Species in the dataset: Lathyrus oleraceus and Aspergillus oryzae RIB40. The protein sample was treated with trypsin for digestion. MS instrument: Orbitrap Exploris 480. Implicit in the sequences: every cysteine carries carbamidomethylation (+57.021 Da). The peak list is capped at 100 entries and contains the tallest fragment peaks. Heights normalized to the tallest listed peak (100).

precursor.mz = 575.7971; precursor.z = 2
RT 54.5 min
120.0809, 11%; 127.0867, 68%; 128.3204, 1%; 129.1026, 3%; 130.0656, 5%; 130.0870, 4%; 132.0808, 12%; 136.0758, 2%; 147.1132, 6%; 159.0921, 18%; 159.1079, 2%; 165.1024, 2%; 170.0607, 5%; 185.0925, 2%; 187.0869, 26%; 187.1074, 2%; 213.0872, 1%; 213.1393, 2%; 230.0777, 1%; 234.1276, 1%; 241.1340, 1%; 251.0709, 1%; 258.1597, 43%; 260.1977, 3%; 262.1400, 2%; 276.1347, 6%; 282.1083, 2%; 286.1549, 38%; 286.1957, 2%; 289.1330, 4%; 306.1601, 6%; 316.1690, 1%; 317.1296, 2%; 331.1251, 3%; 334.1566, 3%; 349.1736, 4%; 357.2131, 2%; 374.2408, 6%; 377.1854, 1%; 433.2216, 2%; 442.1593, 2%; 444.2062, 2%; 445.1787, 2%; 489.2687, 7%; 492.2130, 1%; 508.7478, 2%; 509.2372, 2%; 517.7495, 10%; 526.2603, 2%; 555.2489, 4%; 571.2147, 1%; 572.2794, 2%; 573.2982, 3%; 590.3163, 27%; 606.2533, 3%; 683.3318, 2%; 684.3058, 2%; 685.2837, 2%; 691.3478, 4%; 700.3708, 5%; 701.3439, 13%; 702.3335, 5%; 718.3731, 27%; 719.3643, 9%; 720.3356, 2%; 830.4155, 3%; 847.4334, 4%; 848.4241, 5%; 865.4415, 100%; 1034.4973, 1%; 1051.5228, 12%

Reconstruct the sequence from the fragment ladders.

The precursor is at m/z 575.7971, its charge is 2+, and its neutral mass is 1149.580 Da.

y series, C-terminal end first, starting from the mass of water plus a proton (19.018):
y1 147.1132: +128.0954 = K
y2 260.1977: +113.0845 = L/I
y3 374.2408: +114.0431 = N
y4 489.2687: +115.0279 = D
y5 590.3163: +101.0476 = T
y6 718.3731: +128.0568 = Q
y7 865.4415: +147.0684 = F
y8 1051.5228: +186.0813 = W
The whole peptide (MH+) lies 99.06 above the last y ion, matching V

Series: b; read from: N-terminus; start: a proton (1.007):
b2 286.1549: +285.1476 = perhaps E + R, or V + W (order unknown)
b3 433.2216: +147.0667 = F

Calculated mass 1149.582 Da; matched peptide VWFQTDNLK. Note that the steps do not separate L from I.

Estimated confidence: 0.99
Matched peaks: 147.1132 y1 +K, 260.1977 y2 +L, 374.2408 y3 +N, 489.2687 y4 +D, 590.3163 y5 +T, 718.3731 y6 +Q, 865.4415 y7 +F, 1051.5228 y8 +W, 526.2603 y8++, 286.1549 b2 +VW, 433.2216 b3 +F, 129.1026 y1-H2O, 130.0870 y1-NH3, 357.2131 y3-NH3, 700.3708 y6-H2O, 701.3439 y6-NH3, 847.4334 y7-H2O, 848.4241 y7-NH3, 1034.4973 y8-NH3, 517.7495 y8-NH3++, 258.1597 a2, 230.0777 int. DN, 276.1347 int. FQ, 306.1601 int. WF-CO, 331.1251 int. TDN, 334.1566 int. WF, 377.1854 int. FQT, 444.2062 int. TDNL, 492.2130 int. FQTD, 120.0809 F immonium, 159.0921 W immonium